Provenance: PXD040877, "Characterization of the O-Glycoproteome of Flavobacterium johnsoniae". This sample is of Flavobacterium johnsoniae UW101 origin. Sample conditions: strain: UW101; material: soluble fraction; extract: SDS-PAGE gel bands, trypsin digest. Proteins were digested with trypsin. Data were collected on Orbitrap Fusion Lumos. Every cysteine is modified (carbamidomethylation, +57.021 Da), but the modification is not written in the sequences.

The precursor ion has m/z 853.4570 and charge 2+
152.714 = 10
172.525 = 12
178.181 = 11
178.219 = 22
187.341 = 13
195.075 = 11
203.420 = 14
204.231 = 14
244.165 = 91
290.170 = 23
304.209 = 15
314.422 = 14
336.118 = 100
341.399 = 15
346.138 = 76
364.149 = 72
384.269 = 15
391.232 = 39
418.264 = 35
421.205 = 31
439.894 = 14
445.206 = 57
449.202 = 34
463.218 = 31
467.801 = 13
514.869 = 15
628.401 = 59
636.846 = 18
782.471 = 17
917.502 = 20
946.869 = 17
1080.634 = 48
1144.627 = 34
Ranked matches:
  GDYLINLAAM(ox)PIK(me2)DK (prob. 0.15)
  GDYLINLAAM(ox)PIKDK(me2) (prob. 0.15)
These differ only in where the modification sits.
Precursor neutral mass: 1704.899 Da
Annotated peaks for the first candidate: 418.264: y3, 628.401: y5, 917.502: y8, 1144.627: y10, 336.118: b3, 449.202: b4, 782.471: y7-CH4SO, 1080.634: y10-CH4SO, 421.205: a4